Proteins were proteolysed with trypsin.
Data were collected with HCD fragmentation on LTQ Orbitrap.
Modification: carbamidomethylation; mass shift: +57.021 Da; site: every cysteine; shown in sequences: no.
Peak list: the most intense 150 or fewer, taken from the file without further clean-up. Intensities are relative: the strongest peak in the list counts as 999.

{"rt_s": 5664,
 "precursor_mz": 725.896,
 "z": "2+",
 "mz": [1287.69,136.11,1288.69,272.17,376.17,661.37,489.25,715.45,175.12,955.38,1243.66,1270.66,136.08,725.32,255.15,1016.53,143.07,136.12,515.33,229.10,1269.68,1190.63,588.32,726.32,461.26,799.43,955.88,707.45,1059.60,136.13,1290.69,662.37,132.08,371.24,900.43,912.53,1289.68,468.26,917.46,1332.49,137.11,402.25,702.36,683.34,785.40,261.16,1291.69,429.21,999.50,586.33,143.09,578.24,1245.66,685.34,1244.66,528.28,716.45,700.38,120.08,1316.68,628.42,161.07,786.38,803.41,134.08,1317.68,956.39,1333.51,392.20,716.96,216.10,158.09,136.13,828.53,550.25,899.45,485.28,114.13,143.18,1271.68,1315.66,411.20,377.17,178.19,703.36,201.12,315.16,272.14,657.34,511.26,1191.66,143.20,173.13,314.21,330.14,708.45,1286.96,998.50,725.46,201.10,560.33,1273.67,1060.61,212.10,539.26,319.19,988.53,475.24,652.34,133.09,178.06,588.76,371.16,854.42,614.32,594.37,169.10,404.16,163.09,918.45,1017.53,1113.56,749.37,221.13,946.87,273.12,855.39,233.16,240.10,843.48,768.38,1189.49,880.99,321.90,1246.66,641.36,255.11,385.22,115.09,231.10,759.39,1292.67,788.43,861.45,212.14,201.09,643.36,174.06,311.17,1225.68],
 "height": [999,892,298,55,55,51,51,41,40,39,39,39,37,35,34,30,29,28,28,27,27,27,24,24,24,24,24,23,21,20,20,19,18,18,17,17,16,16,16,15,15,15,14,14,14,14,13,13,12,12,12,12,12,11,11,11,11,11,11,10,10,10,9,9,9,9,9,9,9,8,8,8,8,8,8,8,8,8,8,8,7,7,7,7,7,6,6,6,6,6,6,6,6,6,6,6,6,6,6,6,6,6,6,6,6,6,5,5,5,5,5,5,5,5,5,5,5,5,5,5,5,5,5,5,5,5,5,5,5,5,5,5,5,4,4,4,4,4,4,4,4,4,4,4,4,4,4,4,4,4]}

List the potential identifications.
[+32.0564]-MPMFIVNTNVPR, 0.90

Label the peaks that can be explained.
- imm(F), 120.08
- a1, 136.11
- y1-NH3, 158.09
- y1, 175.12
- int PM-CO, 201.10
- int NT, 216.10
- int PM, 229.10
- a2, 233.16
- y2-NH3, 255.15
- b2, 261.16
- y2, 272.17
- int NVP, 311.17
- int VNT, 315.16
- int NTN, 330.14
- y3, 371.24
- int PMF, 376.17
- int PMF isotope, 377.17
- b3, 392.20
- int VNTN, 429.21
- y4-NH3, 468.26
- y4, 485.28
- int PMFI, 489.25
- b4, 539.26
- y5, 586.33
- int PMFIV, 588.32
- y6-NH3, 683.34
- y6, 700.38
- int PMFIVN, 702.36
- int PMFIVN isotope, 703.36
- y7, 799.43
- y8, 912.53
- y9, 1059.60
- y10, 1190.63
- y11-H2O, 1269.68
- y11-NH3, 1270.66
- y11, 1287.69
- y11 isotope, 1288.69

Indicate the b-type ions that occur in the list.
b2, b3 and b4.

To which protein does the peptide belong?
Macrophage migration inhibitory factor (Mif, P34884), residues 1 to 12.

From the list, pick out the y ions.
y1, y2, y3, y4, y5, y6, y7, y8, y9, y10 and y11.

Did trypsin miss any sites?
Zero.